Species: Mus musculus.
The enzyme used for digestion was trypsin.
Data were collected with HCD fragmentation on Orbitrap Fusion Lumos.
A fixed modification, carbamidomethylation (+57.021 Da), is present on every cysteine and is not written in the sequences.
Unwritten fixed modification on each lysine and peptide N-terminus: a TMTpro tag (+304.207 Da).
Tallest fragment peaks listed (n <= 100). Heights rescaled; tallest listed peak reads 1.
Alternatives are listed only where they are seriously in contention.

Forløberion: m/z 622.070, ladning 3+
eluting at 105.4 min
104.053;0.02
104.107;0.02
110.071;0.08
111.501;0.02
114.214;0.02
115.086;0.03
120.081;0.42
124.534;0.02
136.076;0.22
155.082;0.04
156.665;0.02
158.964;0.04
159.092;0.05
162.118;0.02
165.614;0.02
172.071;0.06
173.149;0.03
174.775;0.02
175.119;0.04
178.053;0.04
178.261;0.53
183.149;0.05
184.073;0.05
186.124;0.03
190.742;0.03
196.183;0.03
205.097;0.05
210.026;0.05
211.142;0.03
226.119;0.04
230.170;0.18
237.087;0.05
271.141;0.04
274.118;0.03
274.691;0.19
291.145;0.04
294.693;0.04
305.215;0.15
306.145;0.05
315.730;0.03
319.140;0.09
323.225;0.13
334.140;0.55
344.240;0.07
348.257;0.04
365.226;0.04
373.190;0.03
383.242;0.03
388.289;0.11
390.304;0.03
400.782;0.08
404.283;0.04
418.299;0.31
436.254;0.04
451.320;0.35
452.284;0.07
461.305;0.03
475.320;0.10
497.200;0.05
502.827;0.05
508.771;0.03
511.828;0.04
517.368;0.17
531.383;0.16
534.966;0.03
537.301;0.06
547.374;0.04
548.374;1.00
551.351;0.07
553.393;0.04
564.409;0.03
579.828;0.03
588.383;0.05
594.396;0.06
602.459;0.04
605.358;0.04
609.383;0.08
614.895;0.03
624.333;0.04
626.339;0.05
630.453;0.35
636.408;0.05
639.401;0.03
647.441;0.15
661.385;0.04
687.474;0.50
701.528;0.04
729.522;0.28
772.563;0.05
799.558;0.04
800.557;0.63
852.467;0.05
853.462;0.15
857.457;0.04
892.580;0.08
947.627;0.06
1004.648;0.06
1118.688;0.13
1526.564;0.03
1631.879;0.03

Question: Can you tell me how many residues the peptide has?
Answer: Length: 12 residues.

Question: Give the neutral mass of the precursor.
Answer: Neutral mass: 1863.188 Da; formula: (m/z − 1.00728) × 3.

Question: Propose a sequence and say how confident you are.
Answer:
- IVIGLFGNVVPK - firm, 99%

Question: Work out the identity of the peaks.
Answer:
451.320	y1+
548.374	y2+
274.691	y2++
647.441	y3+
418.299	b1+
517.368	b2+
630.453	b3+
687.474	b4+
800.557	b5+
947.627	b6+
1004.648	b7+
1118.688	b8+
390.304	a1+
602.459	a3+
772.563	a5+
172.071	internal-GN
205.097	internal-FG
271.141	internal-GNV
319.140	internal-FGN
120.081	F immonium
305.215	whole tag